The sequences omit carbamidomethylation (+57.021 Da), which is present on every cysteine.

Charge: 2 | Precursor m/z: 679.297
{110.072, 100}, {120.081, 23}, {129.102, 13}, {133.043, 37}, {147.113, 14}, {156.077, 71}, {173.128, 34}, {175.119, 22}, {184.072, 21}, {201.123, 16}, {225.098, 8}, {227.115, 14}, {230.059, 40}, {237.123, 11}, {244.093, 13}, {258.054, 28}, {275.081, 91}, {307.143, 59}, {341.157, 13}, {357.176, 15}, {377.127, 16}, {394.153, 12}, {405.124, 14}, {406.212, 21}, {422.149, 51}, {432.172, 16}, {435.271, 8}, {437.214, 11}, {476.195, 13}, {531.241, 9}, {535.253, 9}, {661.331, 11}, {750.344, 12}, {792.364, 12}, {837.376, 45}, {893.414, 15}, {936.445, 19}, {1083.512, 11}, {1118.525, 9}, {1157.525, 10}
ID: CNFVSSQEVCK
Assignment confidence: almost certain
Bond coverage: 8 of 10
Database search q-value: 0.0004
Neutral mass: 1356.579 Da
Fragment ions: y1 (147.113); y2 (307.143); y3 (406.212); y4 (535.253); y6 (750.344); y7 (837.376); y8 (936.445); y9 (1083.512); b2 (275.081); b3 (422.149); y1-H2O (129.102); b2-NH3 (258.054); b3-NH3 (405.124); a1 (133.043); a3 (394.153); int QEV (357.176); int SSQE (432.172); immonium F (120.081)

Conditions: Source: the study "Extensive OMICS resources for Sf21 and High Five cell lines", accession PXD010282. Organisms in this study: Spodoptera frugiperda and Trichoplusia ni. Sample details: strain: Sf21; material: cells; extract: tryptic peptides, high pH reversed-phase prefractionated; method: MaxQuant Andromeda peak list, HCD FTMS. The protein sample was treated with trypsin for digestion. Where isotope peaks gave a fragment's charge, it was converted to its singly charged m/z.